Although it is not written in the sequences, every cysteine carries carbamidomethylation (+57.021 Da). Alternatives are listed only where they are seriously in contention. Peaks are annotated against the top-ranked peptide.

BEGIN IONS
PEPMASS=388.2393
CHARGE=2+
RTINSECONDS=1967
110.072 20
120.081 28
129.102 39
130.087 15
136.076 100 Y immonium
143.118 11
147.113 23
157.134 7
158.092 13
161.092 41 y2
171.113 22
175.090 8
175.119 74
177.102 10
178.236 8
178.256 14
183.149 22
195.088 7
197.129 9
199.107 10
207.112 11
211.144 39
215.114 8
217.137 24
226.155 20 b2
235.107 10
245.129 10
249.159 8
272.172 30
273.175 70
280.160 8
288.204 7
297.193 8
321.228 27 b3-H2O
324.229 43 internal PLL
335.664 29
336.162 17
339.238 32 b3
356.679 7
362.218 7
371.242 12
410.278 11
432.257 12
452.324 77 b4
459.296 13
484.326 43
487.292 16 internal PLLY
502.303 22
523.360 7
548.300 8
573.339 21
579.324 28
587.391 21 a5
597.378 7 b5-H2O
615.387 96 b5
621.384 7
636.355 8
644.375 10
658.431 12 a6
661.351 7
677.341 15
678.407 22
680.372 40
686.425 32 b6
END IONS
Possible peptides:
* KPLLYAA 0.90
Molecular formula: C38H62N8O9 | Theoretical neutral mass: 774.4640 Da | Error: +0.1 ppm | Backbone bonds with an ion: 5 of 6 | Cleavage: one end was not made by the enzyme | Residues whose order the peaks leave open: K1-P2

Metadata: The origin of the sample is Moorella thermoacetica ATCC 39073. The sample: strain: ATCC 39073. For digestion, trypsin was used. How were the spectra acquired? On Orbitrap Fusion Lumos, using HCD.